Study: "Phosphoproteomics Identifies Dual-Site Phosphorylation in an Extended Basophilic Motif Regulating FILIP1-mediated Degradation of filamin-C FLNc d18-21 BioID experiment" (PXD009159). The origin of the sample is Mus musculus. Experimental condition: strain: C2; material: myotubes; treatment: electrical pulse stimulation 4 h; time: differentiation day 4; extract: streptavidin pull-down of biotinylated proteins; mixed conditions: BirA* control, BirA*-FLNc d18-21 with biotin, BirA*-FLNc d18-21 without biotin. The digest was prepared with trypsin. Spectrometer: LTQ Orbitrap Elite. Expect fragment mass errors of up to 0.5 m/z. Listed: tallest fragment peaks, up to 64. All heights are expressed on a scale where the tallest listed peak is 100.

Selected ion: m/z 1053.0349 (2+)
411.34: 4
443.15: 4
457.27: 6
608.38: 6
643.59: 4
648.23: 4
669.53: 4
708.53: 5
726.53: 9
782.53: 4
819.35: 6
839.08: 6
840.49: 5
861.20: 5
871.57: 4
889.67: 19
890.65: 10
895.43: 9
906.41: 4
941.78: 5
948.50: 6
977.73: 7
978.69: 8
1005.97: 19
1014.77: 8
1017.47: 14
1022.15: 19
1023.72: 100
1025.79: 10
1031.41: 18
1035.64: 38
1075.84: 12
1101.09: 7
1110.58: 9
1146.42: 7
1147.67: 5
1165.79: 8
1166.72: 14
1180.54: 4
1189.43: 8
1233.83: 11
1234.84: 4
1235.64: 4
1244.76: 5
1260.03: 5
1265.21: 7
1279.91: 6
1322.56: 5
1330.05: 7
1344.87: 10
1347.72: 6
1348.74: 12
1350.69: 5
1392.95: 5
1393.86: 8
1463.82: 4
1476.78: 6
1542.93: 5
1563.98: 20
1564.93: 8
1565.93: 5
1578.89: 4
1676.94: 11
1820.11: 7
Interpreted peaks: 411.34 -> b(4)-H2O, 708.53 -> y(7)-H2O, 726.53 -> y(7), 782.53 -> y(14)^2, 839.08 -> y(15)^2, 871.57 -> y(8)-H2O, 889.67 -> y(8), 890.65 -> y(8) isotope, 895.43 -> y(16)^2, 941.78 -> b(9)-H2O, 1075.84 -> y(9), 1233.83 -> y(11), 1234.84 -> y(11) isotope, 1348.74 -> y(12), 1463.82 -> b(13)-NH3, 1476.78 -> y(13), 1563.98 -> y(14), 1564.93 -> y(14) isotope, 1676.94 -> y(15), 1820.11 -> b(17)-NH3
Leading candidate: IDSIISQDSAWYTATAINK[Label:13C(6)15N(2)], confident
PTMs: a heavy SILAC label on K19 | Formula: C87[13C]6H145N21[15N]2O32 | Calculated mass: 2104.0568 Da | Precursor error: -0.7 ppm | Intensity explained: 28% | Taxon: Mus musculus